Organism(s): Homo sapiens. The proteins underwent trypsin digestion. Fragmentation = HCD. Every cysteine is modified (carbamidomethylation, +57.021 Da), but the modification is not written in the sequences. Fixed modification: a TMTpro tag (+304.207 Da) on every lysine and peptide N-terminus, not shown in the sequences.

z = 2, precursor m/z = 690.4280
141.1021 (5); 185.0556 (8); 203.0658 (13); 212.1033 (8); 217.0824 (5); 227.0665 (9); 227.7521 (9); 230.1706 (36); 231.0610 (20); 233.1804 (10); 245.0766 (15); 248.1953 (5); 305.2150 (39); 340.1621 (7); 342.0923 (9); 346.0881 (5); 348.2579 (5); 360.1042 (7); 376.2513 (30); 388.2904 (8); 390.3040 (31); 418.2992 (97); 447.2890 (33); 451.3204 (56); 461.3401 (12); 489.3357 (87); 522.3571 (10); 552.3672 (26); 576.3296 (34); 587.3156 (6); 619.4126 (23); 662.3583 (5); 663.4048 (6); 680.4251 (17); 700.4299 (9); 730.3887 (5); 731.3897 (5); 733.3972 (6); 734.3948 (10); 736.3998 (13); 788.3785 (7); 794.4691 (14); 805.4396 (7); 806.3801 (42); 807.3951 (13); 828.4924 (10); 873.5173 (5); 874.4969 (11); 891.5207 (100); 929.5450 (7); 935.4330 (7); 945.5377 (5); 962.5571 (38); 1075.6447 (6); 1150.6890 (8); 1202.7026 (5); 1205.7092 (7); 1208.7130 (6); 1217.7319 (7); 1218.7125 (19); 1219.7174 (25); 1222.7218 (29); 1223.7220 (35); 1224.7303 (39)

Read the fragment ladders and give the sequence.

Precursor at m/z 690.4280 and 2+, hence neutral mass 1378.841 Da.

The y-ion series, read from the C-terminus, with a start of 19.018 (water plus a proton):
y1 451.3204: +432.3026 = K(+304.21)
y2 552.3672: +101.0468 = T
y3 680.4251: +128.0579 = Q
y4 794.4691: +114.0440 = N
y5 891.5207: +97.0516 = P
y6 962.5571: +71.0364 = A
Subtracting the last y ion from MH+: 417.29 = L/I with the terminal +304.21

We read the b series from the N-terminus, starting from a proton (1.007):
b1 418.2992: +417.2919 = L/I with the terminal +304.21
b2 489.3357: +71.0365 = A
b4 700.4299: +211.0942 = a mass that would fit N + P
b5 828.4924: +128.0625 = Q
b6 929.5450: +101.0526 = T
MH+ minus water minus the last b ion: 432.29 = K(+304.21)

Assigned peptide LAPNQTK, theoretical mass 1378.843 Da. The mass differences alone cannot distinguish L from I.

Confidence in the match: high
Fragment annotation: 212.1033 -> int. PN, 305.2150 -> whole tag, 340.1621 -> int. PNQ, 390.3040 -> a1, 418.2992 -> b1, 451.3204 -> y1, 461.3401 -> a2, 489.3357 -> b2, 552.3672 -> y2, 663.4048 -> y3-NH3, 680.4251 -> y3, 700.4299 -> b4, 794.4691 -> y4, 828.4924 -> b5, 873.5173 -> y5-H2O, 874.4969 -> y5-NH3, 891.5207 -> y5, 929.5450 -> b6, 945.5377 -> y6-NH3, 962.5571 -> y6